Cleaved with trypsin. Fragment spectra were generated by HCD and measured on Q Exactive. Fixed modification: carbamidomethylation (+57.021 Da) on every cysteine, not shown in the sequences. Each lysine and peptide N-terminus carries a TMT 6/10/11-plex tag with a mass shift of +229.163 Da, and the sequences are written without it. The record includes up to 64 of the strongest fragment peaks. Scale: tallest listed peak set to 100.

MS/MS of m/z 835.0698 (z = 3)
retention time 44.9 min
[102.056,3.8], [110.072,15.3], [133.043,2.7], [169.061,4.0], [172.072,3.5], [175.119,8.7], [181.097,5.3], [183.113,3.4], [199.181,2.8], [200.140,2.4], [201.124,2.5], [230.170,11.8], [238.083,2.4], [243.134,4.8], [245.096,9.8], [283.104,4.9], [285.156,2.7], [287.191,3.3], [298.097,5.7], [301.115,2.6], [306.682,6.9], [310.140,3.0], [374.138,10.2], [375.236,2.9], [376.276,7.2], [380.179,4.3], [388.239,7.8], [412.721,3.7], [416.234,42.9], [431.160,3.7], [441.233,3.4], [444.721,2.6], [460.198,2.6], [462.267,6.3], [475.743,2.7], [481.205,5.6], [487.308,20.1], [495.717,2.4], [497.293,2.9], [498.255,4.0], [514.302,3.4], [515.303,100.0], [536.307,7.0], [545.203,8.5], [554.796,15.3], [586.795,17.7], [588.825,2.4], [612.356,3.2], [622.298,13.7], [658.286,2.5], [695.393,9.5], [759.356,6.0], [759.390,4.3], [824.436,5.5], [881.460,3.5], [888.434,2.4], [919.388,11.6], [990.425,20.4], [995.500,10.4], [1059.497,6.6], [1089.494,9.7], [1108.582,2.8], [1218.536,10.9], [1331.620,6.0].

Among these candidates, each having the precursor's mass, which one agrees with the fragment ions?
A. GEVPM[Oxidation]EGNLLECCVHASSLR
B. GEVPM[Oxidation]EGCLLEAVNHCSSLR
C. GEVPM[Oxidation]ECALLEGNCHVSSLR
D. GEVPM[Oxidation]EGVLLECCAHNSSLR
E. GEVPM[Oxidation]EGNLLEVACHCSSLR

Final answer: E, GEVPM[Oxidation]EGNLLEVACHCSSLR. Looking at matched b and y ions, we get 13 for A, 12 for B, 9 for C, 9 for D and 20 for E.

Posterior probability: 99%
Fragment annotation:
ion	m/z
y1	175.119
y3	375.236
y4	462.267
y5	622.298
y6	759.356
y6++	380.179
y7	919.388
y7++	460.198
y8	990.425
y8++	495.717
y9	1089.494
y10	1218.536
y11	1331.620
b1	287.191
b2	416.234
b3	515.303
b4	612.356
b5	759.390
b6	888.434
b8	1059.497
b3-H2O	497.293
b5-CH4SO	695.393
b6-CH4SO	824.436
b7-CH4SO	881.460
b8-CH4SO	995.500
b9-CH4SO	1108.582
a2	388.239
a3	487.308
internal GN	172.072
internal SL-H2O	183.113
internal SL	201.124
internal LE	243.134
internal PM[Oxidation]	245.096
internal EGN-H2O	283.104
internal GNL	285.156
internal CH	298.097
internal EGN	301.115
internal PM[Oxidation]E	374.138
internal PM[Oxidation]EG	431.160
internal PM[Oxidation]EGN	545.203
internal PM[Oxidation]EGNL	658.286
imm(E)	102.056
imm(H)	110.072
imm(C(cam))	133.043
intact tag	230.170